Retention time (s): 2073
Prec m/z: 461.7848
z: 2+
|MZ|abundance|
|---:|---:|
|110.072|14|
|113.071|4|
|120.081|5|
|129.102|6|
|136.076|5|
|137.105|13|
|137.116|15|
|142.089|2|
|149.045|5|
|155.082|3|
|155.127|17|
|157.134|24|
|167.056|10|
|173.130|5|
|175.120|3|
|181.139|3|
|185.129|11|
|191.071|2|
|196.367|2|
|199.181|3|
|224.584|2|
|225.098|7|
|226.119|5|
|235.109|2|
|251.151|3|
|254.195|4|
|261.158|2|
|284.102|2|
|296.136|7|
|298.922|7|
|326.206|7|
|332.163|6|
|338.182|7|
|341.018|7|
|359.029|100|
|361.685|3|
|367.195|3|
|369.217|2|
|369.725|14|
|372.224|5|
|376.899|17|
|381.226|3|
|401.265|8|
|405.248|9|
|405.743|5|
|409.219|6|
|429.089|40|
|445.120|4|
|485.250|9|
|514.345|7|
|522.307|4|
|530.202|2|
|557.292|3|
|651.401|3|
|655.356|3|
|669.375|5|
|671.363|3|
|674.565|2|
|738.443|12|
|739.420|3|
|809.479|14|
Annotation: 155.127 y1, 254.195 y2, 401.265 y3, 514.345 y4, 651.401 y5, 326.206 y5++, 738.443 y6, 369.725 y6++, 809.479 y7, 405.248 y7++, 185.129 b2, 409.219 b4, 522.307 b5, 669.375 b6, 137.116 y1-H2O, 157.134 a2, 381.226 a4, 296.136 internal ASH, 338.182 internal SHI, 485.250 internal SHIF, 110.072 H immonium, 120.081 F immonium
Sequence: LASHIFVK[Label:13C(6)15N(2)]
Estimated probability: 99%
Chemical formula: C38[13C]6H71N9[15N]2O10
Theoretical neutral mass: 921.5527 Da
Explained intensity: 40%
Bonds covered: 7 of 7
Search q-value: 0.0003
Observed mass: 921.555 Da
Order not shown by the fragments: none

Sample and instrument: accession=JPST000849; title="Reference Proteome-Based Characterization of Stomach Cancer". The sample was taken from Homo sapiens. Recorded for this sample: strain: SNU-1; material: cells; health: stomach cancer; fraction: fraction 7. Proteins were proteolysed with trypsin. MS instrument: Q Exactive | fragmentation: HCD.